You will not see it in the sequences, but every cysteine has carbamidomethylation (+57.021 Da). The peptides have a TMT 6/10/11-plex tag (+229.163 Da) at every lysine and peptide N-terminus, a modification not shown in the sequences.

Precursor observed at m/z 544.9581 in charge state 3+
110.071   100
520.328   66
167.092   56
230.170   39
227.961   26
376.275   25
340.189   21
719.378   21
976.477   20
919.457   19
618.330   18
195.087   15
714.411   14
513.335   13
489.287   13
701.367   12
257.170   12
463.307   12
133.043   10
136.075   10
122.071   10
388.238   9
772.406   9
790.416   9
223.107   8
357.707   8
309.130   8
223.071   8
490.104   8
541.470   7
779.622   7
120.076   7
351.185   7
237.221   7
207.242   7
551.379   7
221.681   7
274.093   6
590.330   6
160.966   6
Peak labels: 110.071 imm H | 167.092 GH-CO internal | 195.087 GH internal | 230.170 cleaved tag | 357.707 y5 2+ | 376.275 y1 | 388.238 b2 | 463.307 y2 | 489.287 b3 | 520.328 y3 | 618.330 b4 | 701.367 b5-H2O | 714.411 y5 | 719.378 b5 | 772.406 b6-H2O | 790.416 b6 | 919.457 b7 | 976.477 b8
ID: SATETAEGHGSK
How sure: 0.99
Precursor mass error: +0.3 ppm; Intensity explained: 69%; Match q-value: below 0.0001; Observed mass: 1631.852 Da

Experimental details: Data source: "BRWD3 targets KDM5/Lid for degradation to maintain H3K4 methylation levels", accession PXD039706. Taxon: Drosophila melanogaster. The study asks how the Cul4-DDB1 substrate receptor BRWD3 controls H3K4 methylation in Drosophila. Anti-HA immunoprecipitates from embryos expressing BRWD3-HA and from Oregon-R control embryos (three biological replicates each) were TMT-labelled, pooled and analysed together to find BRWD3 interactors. Recorded for this sample: material: embryos; time: 18-24 h after egg laying; extract: anti-HA immunoprecipitation; mixed conditions: BRWD3-HA IP and Oregon-R control IP, 3 replicates each. The protease used was trypsin. For these measurements the instrument was Orbitrap Fusion and fragmentation was done by HCD.